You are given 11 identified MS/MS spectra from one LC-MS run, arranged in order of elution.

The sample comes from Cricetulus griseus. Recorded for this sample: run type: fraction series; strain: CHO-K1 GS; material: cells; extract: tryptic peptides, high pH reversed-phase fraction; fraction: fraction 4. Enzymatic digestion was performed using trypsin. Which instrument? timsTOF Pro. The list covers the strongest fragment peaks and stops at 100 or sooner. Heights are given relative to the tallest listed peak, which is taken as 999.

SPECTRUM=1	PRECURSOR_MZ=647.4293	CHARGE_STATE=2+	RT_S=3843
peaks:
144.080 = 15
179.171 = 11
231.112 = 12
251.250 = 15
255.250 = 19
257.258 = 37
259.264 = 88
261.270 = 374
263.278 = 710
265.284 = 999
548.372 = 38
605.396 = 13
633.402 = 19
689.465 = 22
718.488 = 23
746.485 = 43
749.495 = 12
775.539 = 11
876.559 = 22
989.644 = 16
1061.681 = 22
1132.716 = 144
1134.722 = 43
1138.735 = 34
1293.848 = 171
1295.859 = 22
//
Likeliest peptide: (tmtpro)-LTGIGPK(tmtpro) 0.90
PTMs: a TMTpro tag on the N-terminus and a TMTpro tag on K7 | Precursor error: +9.8 ppm | Share of listed intensity explained: 11% | Bonds covered: 4 of 6 | Protein match: Calmodulin regulated spectrin-associated protein family, member 2 (Camsap2, A0A8C2M078)
Peak identities: 548.372 (y2) | 605.396 (y3) | 689.465 (b4) | 718.488 (y4) | 746.485 (b5) | 876.559 (y6) | 1293.848 (precursor)

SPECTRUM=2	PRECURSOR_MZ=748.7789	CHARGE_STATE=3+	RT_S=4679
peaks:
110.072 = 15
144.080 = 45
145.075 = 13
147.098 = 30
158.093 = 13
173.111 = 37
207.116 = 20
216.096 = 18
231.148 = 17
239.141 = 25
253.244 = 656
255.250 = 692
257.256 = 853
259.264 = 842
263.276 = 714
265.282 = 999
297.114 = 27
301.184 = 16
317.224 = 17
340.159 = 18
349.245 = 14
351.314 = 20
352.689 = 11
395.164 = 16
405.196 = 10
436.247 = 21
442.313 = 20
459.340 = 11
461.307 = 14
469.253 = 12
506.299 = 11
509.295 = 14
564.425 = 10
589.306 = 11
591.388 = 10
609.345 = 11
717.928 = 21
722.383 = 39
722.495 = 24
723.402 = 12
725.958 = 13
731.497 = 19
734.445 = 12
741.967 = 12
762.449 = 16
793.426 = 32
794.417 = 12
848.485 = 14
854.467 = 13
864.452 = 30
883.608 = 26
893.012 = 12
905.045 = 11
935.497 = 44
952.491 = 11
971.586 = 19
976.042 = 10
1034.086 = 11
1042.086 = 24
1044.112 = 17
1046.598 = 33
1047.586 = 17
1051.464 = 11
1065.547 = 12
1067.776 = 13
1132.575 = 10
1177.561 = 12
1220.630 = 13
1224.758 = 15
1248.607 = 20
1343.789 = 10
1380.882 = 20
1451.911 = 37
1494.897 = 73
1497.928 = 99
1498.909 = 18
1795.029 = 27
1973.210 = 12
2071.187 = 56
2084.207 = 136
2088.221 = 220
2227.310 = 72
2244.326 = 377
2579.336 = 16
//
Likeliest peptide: (tmtpro)-MATNAAAQNAIK(tmtpro)K(tmtpro) 0.90
PTMs: a TMTpro tag on the N-terminus, a TMTpro tag on K12 and a TMTpro tag on K13 | Precursor error: -4.1 ppm | Share of listed intensity explained: 9% | Bonds covered: 7 of 12
Peak identities: 436.247 (b1) | 442.313 (y2++) | 591.388 (y5++) | 722.383 (b4) | 793.426 (b5) | 864.452 (b6) | 883.608 (y2) | 905.045 (y12++) | 935.497 (b7) | 1380.882 (y7) | 1451.911 (y8) | 2244.326 (precursor)

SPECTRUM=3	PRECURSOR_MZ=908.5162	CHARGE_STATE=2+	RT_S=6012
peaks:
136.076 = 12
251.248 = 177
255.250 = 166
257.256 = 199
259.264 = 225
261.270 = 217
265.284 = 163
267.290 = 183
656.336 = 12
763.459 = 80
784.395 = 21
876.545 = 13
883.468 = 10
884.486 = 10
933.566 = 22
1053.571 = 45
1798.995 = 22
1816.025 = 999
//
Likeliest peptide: (tmtpro)-GMYQVGLPSQK(tmtpro) 0.90
PTMs: a TMTpro tag on the N-terminus and a TMTpro tag on K11 | Precursor error: -1.7 ppm | Share of listed intensity explained: 47% | Bonds covered: 5 of 10
Peak identities: 136.076 (imm. Y) | 656.336 (b3) | 763.459 (y4) | 784.395 (b4) | 876.545 (y5) | 883.468 (b5) | 933.566 (y6) | 1053.571 (b7) | 1816.025 (precursor)

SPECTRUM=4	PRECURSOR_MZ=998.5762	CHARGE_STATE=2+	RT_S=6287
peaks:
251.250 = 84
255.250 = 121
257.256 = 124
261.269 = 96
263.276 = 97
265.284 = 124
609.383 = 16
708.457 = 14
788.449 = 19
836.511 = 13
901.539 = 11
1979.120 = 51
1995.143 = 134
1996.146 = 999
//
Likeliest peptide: (tmtpro)-QNLQIC(cam)VQVASK(tmtpro) 0.90
PTMs: a TMTpro tag on the N-terminus, carbamidomethylation on C6 and a TMTpro tag on K12 | Precursor error: -2.7 ppm | Share of listed intensity explained: 56% | Bonds covered: 5 of 11
Peak identities: 609.383 (y3) | 708.457 (y4) | 788.449 (b4) | 836.511 (y5) | 901.539 (b5) | 1996.146 (precursor)

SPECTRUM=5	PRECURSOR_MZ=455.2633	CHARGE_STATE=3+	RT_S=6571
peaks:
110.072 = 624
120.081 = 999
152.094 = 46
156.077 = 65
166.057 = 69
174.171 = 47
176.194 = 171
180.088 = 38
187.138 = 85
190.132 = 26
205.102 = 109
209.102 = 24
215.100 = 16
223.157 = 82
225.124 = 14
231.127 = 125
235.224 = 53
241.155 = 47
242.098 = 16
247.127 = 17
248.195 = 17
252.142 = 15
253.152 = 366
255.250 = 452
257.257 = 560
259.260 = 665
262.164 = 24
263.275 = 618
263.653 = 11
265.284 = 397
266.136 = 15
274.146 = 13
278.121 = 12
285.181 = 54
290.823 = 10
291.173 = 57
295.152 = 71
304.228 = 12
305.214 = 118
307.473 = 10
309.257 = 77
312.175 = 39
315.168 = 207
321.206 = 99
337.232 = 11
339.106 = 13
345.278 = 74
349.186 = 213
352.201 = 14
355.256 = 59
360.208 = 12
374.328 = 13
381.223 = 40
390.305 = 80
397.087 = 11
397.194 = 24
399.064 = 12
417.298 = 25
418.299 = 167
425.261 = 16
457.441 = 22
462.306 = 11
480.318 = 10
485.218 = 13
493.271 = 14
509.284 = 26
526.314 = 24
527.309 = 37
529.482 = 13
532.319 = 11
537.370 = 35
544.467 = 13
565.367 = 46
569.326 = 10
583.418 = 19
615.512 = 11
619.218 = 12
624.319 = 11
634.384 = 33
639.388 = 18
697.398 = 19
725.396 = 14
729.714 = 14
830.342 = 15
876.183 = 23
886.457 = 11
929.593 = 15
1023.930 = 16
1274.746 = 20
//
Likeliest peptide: (tmtpro)-LFC(cam)LTLHR 0.98
PTMs: a TMTpro tag on the N-terminus and carbamidomethylation on C3 | Precursor error: -6.3 ppm | Share of listed intensity explained: 29% | Bonds covered: 6 of 7
Peak identities: 110.072 (imm. H) | 120.081 (imm. F) | 295.152 (y2-NH3) | 305.214 (intact tag) | 312.175 (y2) | 390.305 (a1) | 418.299 (b1) | 425.261 (y3) | 509.284 (y4-NH3) | 526.314 (y4) | 537.370 (a2) | 565.367 (b2) | 639.388 (y5) | 697.398 (a3) | 725.396 (b3)

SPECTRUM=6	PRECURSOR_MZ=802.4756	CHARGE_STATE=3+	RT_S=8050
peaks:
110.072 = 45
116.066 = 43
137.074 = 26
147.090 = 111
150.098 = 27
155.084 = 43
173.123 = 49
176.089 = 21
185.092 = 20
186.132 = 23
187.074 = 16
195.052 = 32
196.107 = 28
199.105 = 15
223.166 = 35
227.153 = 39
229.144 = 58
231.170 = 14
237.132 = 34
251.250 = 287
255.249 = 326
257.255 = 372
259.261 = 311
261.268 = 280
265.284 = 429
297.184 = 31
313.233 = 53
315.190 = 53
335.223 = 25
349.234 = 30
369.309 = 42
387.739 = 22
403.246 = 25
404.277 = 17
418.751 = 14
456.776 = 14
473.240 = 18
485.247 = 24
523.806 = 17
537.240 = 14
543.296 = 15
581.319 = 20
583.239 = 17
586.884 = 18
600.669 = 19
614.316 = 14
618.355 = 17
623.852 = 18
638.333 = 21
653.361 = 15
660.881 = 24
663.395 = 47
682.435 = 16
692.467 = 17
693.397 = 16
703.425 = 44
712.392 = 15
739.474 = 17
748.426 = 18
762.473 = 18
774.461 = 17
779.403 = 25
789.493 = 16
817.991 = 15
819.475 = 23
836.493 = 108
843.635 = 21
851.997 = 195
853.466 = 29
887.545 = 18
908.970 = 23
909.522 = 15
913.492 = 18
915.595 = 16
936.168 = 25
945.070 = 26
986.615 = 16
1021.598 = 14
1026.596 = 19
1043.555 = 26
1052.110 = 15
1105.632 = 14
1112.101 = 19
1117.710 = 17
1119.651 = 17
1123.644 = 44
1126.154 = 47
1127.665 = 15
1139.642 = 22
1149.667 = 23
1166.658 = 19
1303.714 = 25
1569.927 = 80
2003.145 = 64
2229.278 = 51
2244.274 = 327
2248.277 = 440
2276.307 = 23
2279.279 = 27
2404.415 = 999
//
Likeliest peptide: (tmtpro)-VLADALVVGPSSRPPPGLSLR 0.90
PTMs: a TMTpro tag on the N-terminus | Precursor error: -3.2 ppm | Share of listed intensity explained: 10% | Bonds covered: 9 of 20
Peak identities: 404.277 (b1) | 418.751 (y8++) | 623.852 (y12-NH3++) | 660.881 (y13++) | 703.425 (b4) | 774.461 (b5) | 819.475 (y8-NH3) | 836.493 (y8) | 851.997 (y17++) | 887.545 (b6) | 909.522 (y18++) | 986.615 (b7) | 1166.658 (y11) | 1303.714 (y13-NH3) | 1569.927 (b13)

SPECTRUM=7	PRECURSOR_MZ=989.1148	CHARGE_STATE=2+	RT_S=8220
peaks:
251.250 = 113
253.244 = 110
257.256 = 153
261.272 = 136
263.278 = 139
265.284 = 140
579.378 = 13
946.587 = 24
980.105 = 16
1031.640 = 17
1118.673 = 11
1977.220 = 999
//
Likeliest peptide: (tmtpro)-VLGATLSPELIQK(tmtpro) 0.90
PTMs: a TMTpro tag on the N-terminus and a TMTpro tag on K13 | Precursor error: -0.8 ppm | Share of listed intensity explained: 58% | Bonds covered: 3 of 12
Peak identities: 579.378 (y2) | 946.587 (b7) | 980.105 (precursor-H2O++) | 1031.640 (y6) | 1118.673 (y7) | 1977.220 (precursor)

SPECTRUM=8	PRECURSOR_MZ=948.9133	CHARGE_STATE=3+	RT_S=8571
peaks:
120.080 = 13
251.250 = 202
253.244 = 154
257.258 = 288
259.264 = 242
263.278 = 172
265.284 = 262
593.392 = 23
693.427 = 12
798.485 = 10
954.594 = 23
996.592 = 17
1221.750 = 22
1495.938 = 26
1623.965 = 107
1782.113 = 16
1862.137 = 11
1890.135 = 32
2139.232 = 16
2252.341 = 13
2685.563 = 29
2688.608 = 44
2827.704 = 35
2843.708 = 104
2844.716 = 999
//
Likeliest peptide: (tmtpro)-QIFGEAIK(tmtpro)QPGITFIAAK(tmtpro) 0.90
PTMs: a TMTpro tag on the N-terminus, a TMTpro tag on K8 and a TMTpro tag on K18 | Precursor error: +3.0 ppm | Share of listed intensity explained: 45% | Bonds covered: 8 of 17 | Protein match: Cathepsin D (Ctsd, G3I4W7)
Peak identities: 120.080 (imm. F) | 593.392 (y3) | 693.427 (b3) | 954.594 (y6) | 996.592 (b13++) | 1221.750 (y9) | 1495.938 (b8) | 1623.965 (b9) | 1782.113 (y11) | 2139.232 (b14) | 2252.341 (b15) | 2844.716 (precursor)

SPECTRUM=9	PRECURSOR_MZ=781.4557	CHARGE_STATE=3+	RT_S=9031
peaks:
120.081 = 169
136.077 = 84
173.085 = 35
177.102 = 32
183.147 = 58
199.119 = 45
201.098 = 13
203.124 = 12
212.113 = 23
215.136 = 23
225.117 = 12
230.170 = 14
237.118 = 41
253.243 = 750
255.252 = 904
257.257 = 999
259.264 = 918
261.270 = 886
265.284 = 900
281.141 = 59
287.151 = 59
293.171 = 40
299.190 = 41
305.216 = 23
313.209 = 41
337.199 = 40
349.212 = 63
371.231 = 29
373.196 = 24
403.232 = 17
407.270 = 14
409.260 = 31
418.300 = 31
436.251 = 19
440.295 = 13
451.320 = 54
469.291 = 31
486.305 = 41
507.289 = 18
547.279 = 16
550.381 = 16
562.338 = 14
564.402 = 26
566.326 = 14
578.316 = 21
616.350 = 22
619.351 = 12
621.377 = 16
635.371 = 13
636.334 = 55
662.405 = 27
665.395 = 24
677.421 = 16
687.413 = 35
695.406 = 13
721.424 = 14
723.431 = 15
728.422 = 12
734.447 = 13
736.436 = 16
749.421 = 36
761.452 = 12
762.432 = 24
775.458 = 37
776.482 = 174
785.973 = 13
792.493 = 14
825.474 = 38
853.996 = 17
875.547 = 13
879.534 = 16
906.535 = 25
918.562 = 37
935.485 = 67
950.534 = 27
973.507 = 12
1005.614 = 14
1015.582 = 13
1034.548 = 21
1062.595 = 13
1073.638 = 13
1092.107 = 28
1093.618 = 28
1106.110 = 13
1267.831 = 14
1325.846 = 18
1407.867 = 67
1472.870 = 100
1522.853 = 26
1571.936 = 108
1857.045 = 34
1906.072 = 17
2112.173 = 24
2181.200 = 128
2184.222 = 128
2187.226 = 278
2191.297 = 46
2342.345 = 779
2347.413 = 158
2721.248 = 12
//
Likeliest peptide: (tmtpro)-MAELADVFSGVK(tmtpro)PLTR 0.90
PTMs: a TMTpro tag on the N-terminus and a TMTpro tag on K12 | Precursor error: +5.5 ppm | Share of listed intensity explained: 14% | Bonds covered: 7 of 15 | Protein match: WASH complex subunit 5 (Washc5, A0A9J7K1W0)
Peak identities: 120.081 (imm. F) | 305.216 (intact tag) | 436.251 (b1) | 486.305 (y4) | 507.289 (b2) | 636.334 (b3) | 721.424 (a4) | 749.421 (b4) | 775.458 (precursor-H2O+++) | 853.996 (y13++) | 935.485 (b6) | 1034.548 (b7) | 1407.867 (y10) | 1857.045 (b12) | 2342.345 (precursor)

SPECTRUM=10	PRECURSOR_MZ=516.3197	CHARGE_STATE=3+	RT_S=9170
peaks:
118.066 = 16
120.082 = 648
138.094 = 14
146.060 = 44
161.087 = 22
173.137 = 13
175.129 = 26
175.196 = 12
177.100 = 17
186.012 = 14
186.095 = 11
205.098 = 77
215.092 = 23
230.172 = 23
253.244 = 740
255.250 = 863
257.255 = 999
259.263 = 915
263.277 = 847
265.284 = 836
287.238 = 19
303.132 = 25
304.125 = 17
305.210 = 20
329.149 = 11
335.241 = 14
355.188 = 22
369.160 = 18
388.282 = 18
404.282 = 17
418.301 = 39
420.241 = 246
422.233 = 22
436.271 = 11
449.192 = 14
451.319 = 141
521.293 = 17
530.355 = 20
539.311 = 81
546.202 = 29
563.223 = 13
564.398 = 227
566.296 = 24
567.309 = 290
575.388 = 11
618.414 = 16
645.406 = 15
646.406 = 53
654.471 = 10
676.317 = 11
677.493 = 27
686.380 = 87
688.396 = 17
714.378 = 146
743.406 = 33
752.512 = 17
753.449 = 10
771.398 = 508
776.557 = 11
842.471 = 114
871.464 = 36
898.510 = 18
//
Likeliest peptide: (tmtpro)-DFFGVILK(tmtpro) 0.99
PTMs: a TMTpro tag on the N-terminus and a TMTpro tag on K8 | Precursor error: -2.8 ppm | Share of listed intensity explained: 28% | Bonds covered: 7 of 7
Peak identities: 120.082 (imm. F) | 420.241 (b1) | 451.319 (y1) | 539.311 (a2) | 564.398 (y2) | 567.309 (b2) | 677.493 (y3) | 686.380 (a3) | 714.378 (b3) | 743.406 (a4) | 771.398 (b4) | 776.557 (y4)

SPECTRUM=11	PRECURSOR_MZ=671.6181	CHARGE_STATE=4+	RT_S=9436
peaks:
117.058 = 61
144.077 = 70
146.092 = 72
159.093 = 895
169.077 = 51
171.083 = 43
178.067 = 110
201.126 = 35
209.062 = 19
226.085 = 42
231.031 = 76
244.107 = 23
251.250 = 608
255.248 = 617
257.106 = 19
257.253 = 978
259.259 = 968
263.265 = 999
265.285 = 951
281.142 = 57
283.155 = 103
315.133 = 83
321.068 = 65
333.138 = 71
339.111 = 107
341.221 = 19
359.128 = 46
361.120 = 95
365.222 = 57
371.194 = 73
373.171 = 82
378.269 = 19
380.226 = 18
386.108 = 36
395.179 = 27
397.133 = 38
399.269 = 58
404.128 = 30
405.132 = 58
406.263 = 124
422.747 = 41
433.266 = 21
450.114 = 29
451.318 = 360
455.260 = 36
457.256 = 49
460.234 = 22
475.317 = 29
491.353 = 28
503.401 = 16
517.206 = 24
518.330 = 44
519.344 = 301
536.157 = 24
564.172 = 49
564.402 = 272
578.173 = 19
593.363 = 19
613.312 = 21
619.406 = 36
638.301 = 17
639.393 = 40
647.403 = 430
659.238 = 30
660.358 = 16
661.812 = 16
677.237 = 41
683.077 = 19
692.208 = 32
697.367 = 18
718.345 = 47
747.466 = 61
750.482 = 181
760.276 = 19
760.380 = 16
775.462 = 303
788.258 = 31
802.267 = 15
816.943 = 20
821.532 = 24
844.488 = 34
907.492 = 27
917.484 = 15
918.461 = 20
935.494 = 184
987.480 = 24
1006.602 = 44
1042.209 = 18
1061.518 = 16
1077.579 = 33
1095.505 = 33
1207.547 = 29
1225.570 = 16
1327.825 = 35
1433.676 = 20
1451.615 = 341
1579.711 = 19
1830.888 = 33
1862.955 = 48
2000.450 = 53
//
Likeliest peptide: (tmtpro)-TIQQC(cam)C(cam)ENILLNAAWLK(tmtpro) 0.99
PTMs: a TMTpro tag on the N-terminus, carbamidomethylation on C5, carbamidomethylation on C6 and a TMTpro tag on K17 | Precursor error: -1.8 ppm | Share of listed intensity explained: 30% | Bonds covered: 11 of 16 | Protein match: Aminopeptidase (Npepps, A0A8C2LKI6)
Peak identities: 159.093 (imm. W) | 378.269 (a1) | 406.263 (b1) | 450.114 (internal C(cam)C(cam)E) | 451.318 (y1) | 491.353 (a2) | 517.206 (internal C(cam)ENI) | 519.344 (b2) | 564.402 (y2) | 578.173 (internal QC(cam)C(cam)E) | 619.406 (a3) | 647.403 (b3) | 747.466 (a4) | 750.482 (y3) | 775.462 (b4) | 821.532 (y4) | 907.492 (a5) | 917.484 (b5-H2O) | 918.461 (b5-NH3) | 935.494 (b5) | 1006.602 (y6) | 1095.505 (b6) | 1207.547 (b7-NH3) | 1433.676 (b9-H2O) | 1862.955 (b13)